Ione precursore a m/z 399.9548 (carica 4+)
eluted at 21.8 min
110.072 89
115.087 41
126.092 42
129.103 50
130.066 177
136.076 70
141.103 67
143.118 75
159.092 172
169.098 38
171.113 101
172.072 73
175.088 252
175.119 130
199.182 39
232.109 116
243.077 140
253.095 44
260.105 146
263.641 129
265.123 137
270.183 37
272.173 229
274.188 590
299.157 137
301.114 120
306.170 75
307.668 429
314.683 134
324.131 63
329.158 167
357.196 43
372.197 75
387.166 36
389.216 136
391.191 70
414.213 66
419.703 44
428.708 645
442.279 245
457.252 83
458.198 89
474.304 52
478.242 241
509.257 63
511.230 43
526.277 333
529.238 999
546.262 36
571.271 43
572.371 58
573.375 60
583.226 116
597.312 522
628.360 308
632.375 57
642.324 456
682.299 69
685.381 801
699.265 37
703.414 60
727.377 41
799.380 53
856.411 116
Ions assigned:
m/z 175.119: y1+
m/z 274.188: y2+
m/z 389.216: y3+
m/z 526.277: y4+
m/z 263.641: y4++
m/z 597.312: y5+
m/z 299.157: y5++
m/z 799.380: y6+
m/z 856.411: y7+
m/z 428.708: y7++
m/z 478.242: y8++
m/z 509.257: y13+++
m/z 414.213: b4+
m/z 529.238: b5+
m/z 265.123: b5++
m/z 642.324: b6+
m/z 419.703: y7-H2O++
m/z 511.230: b5-H2O+
m/z 115.087: a2+
m/z 232.109: int(GW(+15.99)-CO)
m/z 253.095: int(HD)
m/z 260.105: int(GW(+15.99))
m/z 270.183: int(IVG)
m/z 324.131: int(AHD)
m/z 387.166: int(RDD)
m/z 458.198: int(ARDD)
m/z 110.072: immonium H
m/z 159.092: immonium W
Matches:
1) AARDDIVGW(+15.99)AHDVR, fairly confident
Modified residues: oxidation on W9; Calculated monoisotopic mass: 1595.7805 Da; Share of listed intensity explained: 56%; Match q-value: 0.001; Protein: Flavodoxin (DVU_2680, P00323); Residues: 132-145; Protein's organism: Nitratidesulfovibrio vulgaris; Observed mass: 1595.790 Da

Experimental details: Species in the dataset: Nitratidesulfovibrio vulgaris str. Hildenborough and Methanococcus maripaludis S2. Sample details: material: whole cells; medium: CCMA medium, anaerobic, 37 °C; time: stationary phase. The protease used was trypsin. Measured on Orbitrap Exploris 480 (HCD).